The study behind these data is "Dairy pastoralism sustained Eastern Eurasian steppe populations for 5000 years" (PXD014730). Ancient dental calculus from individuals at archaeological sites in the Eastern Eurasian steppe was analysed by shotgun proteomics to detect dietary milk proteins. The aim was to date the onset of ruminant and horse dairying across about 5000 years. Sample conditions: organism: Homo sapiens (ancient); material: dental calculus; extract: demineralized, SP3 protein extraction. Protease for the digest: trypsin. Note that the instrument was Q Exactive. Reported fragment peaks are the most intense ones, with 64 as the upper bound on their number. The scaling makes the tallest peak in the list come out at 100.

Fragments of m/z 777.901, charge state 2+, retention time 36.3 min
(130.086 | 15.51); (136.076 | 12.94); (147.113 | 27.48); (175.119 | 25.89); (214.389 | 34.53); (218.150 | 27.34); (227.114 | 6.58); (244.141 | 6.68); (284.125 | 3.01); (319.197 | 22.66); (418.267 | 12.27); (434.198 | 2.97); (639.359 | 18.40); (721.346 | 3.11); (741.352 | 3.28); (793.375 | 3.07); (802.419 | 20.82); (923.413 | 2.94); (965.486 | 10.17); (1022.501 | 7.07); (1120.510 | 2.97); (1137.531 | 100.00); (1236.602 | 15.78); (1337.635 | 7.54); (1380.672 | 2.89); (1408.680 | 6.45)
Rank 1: SRPQAVYYGDVTAK (near certain, 99%)
Chemical formula: C69H107N19O22 | Theoretical neutral mass: 1553.7838 Da | Explained intensity: 80% | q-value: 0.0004 | Order taken from the database: S1-R2, P3-V6
Ions assigned:
- 130.086: y1-NH3+
- 136.076: immonium Y
- 147.113: y1+
- 218.150: y2+
- 227.114: b2-NH3+
- 244.141: b2+
- 319.197: y3+
- 418.267: y4+
- 639.359: b6+
- 802.419: b7+
- 965.486: b8+
- 1022.501: b9+
- 1120.510: b10-NH3+
- 1137.531: b10+
- 1236.602: b11+
- 1337.635: b12+
- 1408.680: b13+